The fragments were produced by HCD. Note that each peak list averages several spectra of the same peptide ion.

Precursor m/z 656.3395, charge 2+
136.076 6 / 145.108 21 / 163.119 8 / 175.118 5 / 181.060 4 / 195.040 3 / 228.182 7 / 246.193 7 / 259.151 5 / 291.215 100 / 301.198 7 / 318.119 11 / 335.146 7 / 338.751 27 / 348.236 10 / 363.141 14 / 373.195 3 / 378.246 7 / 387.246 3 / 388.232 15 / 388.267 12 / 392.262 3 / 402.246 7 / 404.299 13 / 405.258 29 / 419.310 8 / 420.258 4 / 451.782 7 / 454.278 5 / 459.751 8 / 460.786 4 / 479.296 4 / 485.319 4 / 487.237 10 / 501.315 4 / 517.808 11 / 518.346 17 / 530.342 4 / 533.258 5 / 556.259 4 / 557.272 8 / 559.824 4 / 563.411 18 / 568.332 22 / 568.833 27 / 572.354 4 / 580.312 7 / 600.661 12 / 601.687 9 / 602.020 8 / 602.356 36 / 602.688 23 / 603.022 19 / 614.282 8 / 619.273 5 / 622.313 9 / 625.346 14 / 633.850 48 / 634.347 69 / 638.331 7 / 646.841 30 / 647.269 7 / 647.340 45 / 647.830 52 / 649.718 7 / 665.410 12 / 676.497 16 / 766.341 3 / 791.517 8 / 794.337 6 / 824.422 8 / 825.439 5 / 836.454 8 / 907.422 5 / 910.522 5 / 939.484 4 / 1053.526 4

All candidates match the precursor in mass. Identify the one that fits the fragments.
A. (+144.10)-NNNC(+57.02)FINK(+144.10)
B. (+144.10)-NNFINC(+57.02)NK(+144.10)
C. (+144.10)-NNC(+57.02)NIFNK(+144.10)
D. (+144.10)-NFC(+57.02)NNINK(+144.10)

Answer A: (+144.10)-NNNC(+57.02)FINK(+144.10).

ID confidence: high
Fragment assignments: 291.215 y1+ | 405.258 y2+ | 518.346 y3+ | 665.410 y4+ | 825.439 y5+ | 939.484 y6+ | 1053.526 y7+ | 259.151 b1+ | 373.195 b2+ | 487.237 b3+ | 647.269 b4+ | 794.337 b5+ | 907.422 b6+ | 387.246 y2-H2O+ | 388.232 y2-NH3+ | 501.315 y3-NH3+ | 619.273 a4+ | 766.341 a5+ | 647.340 p-H2O++ | 647.830 p-NH3++ | 145.108 tag ion